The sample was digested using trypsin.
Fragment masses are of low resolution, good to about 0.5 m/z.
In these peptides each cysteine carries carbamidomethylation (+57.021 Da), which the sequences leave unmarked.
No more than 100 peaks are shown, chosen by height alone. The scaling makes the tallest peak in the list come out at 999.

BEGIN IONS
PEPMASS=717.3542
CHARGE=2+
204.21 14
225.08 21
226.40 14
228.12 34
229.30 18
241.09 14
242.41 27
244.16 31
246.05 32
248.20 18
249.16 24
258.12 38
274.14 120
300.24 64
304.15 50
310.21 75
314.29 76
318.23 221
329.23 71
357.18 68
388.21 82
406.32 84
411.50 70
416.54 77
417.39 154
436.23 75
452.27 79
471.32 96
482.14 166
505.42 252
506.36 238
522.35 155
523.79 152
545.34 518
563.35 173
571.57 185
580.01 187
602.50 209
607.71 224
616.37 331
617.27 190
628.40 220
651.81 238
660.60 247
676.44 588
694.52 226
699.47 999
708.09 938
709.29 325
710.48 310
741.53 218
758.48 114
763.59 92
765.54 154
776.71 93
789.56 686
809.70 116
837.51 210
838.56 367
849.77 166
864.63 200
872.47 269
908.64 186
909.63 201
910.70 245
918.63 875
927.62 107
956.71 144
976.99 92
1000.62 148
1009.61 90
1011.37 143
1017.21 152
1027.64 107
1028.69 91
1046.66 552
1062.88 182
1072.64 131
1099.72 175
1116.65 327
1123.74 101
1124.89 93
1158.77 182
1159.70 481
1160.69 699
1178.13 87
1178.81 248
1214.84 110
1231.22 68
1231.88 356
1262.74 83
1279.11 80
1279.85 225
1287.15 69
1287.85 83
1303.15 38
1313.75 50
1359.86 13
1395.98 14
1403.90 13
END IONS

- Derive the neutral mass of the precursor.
  Applying (m/z − 1.00728) × 2 yields 1432.694 Da.

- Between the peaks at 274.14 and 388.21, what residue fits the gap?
  Observed 114.07, residue mass 114.04, matched to asparagine (N).

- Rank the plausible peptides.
  MAANQELMQVYK[+8.0142] (near certain, 99%)

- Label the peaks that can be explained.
  - 274.14: b3
- 300.24: y2-H2O
- 318.23: y2
- 388.21: b4
- 417.39: y3
- 545.34: y4
- 616.37: y10++
- 628.40: b6-NH3
- 676.44: y5
- 708.09: precursor-H2O++
- 741.53: b7-NH3
- 758.48: b7
- 789.56: y6
- 872.47: b8-NH3
- 918.63: y7
- 1000.62: b9-NH3
- 1046.66: y8
- 1116.65: b10
- 1160.69: y9
- 1231.88: y10
- 1262.74: b11-NH3

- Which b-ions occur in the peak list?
  b3, b4, b7 and b10.

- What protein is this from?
  Membrane protein insertase YidC (yidC, A6QIT4), residues 113 to 124.